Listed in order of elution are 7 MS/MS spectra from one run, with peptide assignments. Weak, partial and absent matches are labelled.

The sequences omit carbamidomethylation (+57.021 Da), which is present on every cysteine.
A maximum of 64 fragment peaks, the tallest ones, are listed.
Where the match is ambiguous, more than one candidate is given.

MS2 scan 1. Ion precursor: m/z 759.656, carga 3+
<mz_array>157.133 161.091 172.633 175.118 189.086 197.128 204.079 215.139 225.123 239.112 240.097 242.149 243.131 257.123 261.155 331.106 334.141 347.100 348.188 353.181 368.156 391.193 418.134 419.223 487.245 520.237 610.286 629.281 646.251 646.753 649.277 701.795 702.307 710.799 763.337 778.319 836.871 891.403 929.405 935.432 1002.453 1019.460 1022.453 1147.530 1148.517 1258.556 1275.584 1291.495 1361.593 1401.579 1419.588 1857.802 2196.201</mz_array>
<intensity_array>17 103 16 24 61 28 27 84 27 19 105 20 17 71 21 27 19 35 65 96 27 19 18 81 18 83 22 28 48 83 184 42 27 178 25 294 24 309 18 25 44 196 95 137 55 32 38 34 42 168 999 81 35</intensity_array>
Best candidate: TSCADAFYTTHSDCQIASNK
Probability: 90%
Elemental formula: C93H141N27O36S2
Explained peaks:
* 261.155 = y2
* 348.188 = y3
* 419.223 = y4
* 1022.453 = y9
* 1857.802 = y16
* 929.405 = y16(2+)
* 189.086 = b2
* 331.106 = b3-H2O
* 161.091 = a2

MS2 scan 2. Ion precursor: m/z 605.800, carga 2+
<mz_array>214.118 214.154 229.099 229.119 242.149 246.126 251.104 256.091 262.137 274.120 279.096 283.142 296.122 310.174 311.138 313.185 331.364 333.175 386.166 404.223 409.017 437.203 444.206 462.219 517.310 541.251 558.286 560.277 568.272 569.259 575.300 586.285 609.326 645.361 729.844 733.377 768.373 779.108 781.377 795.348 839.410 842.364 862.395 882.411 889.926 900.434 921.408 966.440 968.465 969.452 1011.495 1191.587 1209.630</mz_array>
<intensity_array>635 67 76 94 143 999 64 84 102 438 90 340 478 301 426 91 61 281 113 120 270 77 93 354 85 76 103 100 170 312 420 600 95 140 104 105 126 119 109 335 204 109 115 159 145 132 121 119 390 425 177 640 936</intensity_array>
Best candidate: QLETEIADYK at M+1
Probability: 40%
Not ruled out: another sequence or form, 60%
Explained peaks:
* 310.174 = y2
* 609.326 = y5
* 839.410 = y7
* 968.465 = y8
* 242.149 = b2
* 900.434 = b8
* 768.373 = b7-NH3
* 882.411 = b8-H2O
* 214.154 = a2

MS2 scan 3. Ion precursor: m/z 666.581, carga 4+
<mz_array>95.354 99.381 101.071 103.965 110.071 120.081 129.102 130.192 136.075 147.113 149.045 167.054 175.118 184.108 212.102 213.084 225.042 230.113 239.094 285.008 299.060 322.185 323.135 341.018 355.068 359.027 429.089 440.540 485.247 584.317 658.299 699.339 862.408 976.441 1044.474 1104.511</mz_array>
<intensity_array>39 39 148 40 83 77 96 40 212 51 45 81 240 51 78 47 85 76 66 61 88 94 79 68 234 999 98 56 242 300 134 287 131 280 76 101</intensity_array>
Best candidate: EFDKLDFLVGYQTQNYDVYFR at M+3
Probability: 90%
Elemental formula: C125H174N28O37
Source protein: Chromosome undetermined scaffold_52, whole genome shotgun sequence (KdC1, Q3SE02)
Explained peaks:
* 175.118 = y1
* 322.185 = y2
* 485.247 = y3
* 584.317 = y4
* 699.339 = y5
* 862.408 = y6
* 976.441 = y7
* 1104.511 = y8
* 658.299 = y10-H2O(2+)
* 212.102 = internal-QT-H2O
* 230.113 = internal-QT
* 101.071 = imm Q
* 120.081 = imm F
* 136.075 = imm Y

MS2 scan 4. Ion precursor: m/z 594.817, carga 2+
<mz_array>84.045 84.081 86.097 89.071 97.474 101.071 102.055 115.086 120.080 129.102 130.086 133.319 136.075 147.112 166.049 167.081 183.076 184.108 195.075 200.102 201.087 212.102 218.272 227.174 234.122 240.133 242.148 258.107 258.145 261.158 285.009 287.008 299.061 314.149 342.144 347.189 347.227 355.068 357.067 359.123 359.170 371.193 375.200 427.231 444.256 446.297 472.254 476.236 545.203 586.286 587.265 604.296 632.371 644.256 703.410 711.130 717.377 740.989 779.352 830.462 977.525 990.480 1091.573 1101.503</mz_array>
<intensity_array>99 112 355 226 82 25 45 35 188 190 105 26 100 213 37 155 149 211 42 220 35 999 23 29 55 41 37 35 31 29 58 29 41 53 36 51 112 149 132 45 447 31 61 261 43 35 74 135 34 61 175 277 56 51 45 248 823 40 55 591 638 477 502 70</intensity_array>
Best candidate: PNFLLQEAEK
Probability: 99%
Elemental formula: C54H85N13O17
Explained peaks:
* 147.112 = y1
* 347.189 = y3
* 476.236 = y4
* 604.296 = y5
* 717.377 = y6
* 830.462 = y7
* 977.525 = y8
* 1091.573 = y9
* 212.102 = b2
* 359.170 = b3
* 472.254 = b4
* 129.102 = y1-H2O
* 130.086 = y1-NH3
* 258.145 = y2-H2O
* 586.286 = y5-H2O
* 587.265 = y5-NH3
* 195.075 = b2-NH3
* 342.144 = b3-NH3
* 184.108 = a2
* 444.256 = a4
* 183.076 = internal-EA-H2O
* 201.087 = internal-EA
* 227.174 = internal-LL
* 242.148 = internal-LQ
* 258.107 = internal-QE
* 261.158 = internal-FL
* 371.193 = internal-LQE
* 375.200 = internal-NFL
* 84.045 = imm E-H2O
* 84.081 = imm K-NH3
* 86.097 = imm L/I
* 101.071 = imm Q
* 102.055 = imm E
* 120.080 = imm F

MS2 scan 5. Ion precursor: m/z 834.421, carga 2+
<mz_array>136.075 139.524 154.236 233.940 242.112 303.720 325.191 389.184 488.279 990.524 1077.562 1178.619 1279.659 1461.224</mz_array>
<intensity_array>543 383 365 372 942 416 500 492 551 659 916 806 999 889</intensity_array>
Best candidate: PGSFTTSGVQAFNQVK
Probability: 90%
Elemental formula: C74H114N20O24
Source protein: Uncharacterized protein (GSPATT00024660001, A0E9G2)
Explained peaks:
* 488.279 = y4
* 990.524 = y9
* 1077.562 = y10
* 1178.619 = y11
* 1279.659 = y12
* 242.112 = b3
* 389.184 = b4

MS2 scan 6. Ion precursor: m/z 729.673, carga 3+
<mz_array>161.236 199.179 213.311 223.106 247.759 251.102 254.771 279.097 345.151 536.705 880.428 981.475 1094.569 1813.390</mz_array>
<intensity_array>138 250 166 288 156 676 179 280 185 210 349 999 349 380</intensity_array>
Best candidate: unidentified

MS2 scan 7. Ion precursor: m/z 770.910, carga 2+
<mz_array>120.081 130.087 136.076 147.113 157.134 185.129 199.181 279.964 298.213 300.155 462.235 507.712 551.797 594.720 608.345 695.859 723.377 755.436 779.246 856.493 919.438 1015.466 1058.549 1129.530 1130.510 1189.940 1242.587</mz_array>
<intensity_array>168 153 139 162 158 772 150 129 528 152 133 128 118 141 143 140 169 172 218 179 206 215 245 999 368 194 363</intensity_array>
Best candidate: ALLLNYEDQSFVK at M+1
Probability: 99%
Elemental formula: C71H110N16O22
Source protein: Aminopeptidase (GSPATT00009510001, A0CQU5)
Explained peaks:
* 147.113 = y1
* 608.345 = y5
* 723.377 = y6
* 1015.466 = y8
* 1129.530 = y9
* 1242.587 = y10
* 185.129 = b2
* 298.213 = b3
* 130.087 = y1-NH3
* 157.134 = a2
* 462.235 = internal-QSFV
* 120.081 = imm F
* 136.076 = imm Y

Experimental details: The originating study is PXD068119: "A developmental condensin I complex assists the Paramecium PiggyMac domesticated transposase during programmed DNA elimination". The sample originates from Paramecium tetraurelia. The enzyme used for digestion was trypsin. Spectra from timsTOF Pro 2.